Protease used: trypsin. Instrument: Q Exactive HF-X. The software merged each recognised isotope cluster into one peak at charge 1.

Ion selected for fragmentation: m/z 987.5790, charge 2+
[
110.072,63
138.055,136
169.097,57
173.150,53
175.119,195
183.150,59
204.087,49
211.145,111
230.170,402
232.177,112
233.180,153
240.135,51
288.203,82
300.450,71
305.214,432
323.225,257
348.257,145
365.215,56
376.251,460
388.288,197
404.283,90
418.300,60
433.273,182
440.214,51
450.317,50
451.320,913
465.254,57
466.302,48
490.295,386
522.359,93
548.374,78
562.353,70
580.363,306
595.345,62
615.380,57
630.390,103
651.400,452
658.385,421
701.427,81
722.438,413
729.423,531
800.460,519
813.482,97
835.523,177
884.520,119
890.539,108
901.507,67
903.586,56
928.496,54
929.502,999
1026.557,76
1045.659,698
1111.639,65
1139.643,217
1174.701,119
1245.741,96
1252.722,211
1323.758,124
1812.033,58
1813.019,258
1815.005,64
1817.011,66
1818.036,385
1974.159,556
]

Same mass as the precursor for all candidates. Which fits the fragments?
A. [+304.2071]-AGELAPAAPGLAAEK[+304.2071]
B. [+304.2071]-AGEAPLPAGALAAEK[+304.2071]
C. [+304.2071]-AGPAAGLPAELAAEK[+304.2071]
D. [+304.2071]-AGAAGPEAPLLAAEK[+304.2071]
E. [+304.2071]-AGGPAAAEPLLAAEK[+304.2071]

[+304.2071]-AGGPAAAEPLLAAEK[+304.2071] (E). Matched b and y ions by option: 10 for A, 10 for B, 12 for C, 15 for D and 19 for E.

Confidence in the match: very strong
Assignments:
y(1)+ 451.32
y(2)+ 580.36
y(3)+ 651.40
y(4)+ 722.44
y(5)+ 835.52
y(7)+ 1045.66
y(8)+ 1174.70
y(9)+ 1245.74
b(1)+ 376.25
b(2)+ 433.27
b(3)+ 490.30
b(5)+ 658.39
b(6)+ 729.42
b(7)+ 800.46
b(8)+ 929.50
b(9)+ 1026.56
b(10)+ 1139.64
b(11)+ 1252.72
b(12)+ 1323.76
y(2)-H2O+ 562.35
a(1)+ 348.26
a(5)+ 630.39
a(6)+ 701.43
a(8)+ 901.51
a(10)+ 1111.64
precursor+ 1974.16
int PA 169.10
int PL-CO 183.15
int PL 211.15
int PAA 240.14
int PAAAE 440.21
int PLLAA 466.30
int PLLAAE 595.35
cleaved tag 305.21